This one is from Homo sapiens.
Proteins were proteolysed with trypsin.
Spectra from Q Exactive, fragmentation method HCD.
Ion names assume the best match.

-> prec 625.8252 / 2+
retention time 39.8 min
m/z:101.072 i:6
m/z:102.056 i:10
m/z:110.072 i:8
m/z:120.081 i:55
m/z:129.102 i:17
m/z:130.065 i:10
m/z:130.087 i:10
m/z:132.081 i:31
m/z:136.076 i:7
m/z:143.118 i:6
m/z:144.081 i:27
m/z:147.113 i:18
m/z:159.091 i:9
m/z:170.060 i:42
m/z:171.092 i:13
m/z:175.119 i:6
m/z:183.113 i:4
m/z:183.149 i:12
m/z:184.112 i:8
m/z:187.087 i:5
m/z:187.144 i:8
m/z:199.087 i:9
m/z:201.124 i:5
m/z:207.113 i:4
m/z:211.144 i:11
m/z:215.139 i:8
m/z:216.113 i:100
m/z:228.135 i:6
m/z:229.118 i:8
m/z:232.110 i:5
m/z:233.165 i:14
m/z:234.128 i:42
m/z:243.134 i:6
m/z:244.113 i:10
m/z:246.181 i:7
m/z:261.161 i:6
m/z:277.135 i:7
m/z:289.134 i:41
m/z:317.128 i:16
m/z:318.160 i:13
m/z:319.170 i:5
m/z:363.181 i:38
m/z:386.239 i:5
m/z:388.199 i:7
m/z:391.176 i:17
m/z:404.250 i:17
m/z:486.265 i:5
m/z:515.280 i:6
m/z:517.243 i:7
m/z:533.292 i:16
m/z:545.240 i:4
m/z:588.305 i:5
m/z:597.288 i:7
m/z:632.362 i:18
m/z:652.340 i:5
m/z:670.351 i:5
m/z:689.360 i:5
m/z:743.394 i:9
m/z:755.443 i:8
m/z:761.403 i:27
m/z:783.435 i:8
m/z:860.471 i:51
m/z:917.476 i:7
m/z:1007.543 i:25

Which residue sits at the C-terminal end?
Lysine (K)

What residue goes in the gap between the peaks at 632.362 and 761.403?
A residue mass of 129.043, that of glutamate (E), matches the observed gap of 129.041.

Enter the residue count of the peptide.
Residues: 10.

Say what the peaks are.
147.113 y1, 246.181 y2, 404.250 y4, 533.292 y5, 632.362 y6, 761.403 y7, 860.471 y8, 1007.543 y9, 391.176 b2, 129.102 y1-H2O, 130.087 y1-NH3, 386.239 y4-H2O, 515.280 y5-H2O, 743.394 y7-H2O, 216.113 a1, 363.181 a2, 183.113 TV-H2O internal, 201.124 TV internal, 229.118 VE internal, 102.056 Imm-E, 120.081 Imm-F, 159.091 Imm-W

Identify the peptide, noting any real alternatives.
(+57.02)-WFVEVEGTVK
Probability: 0.90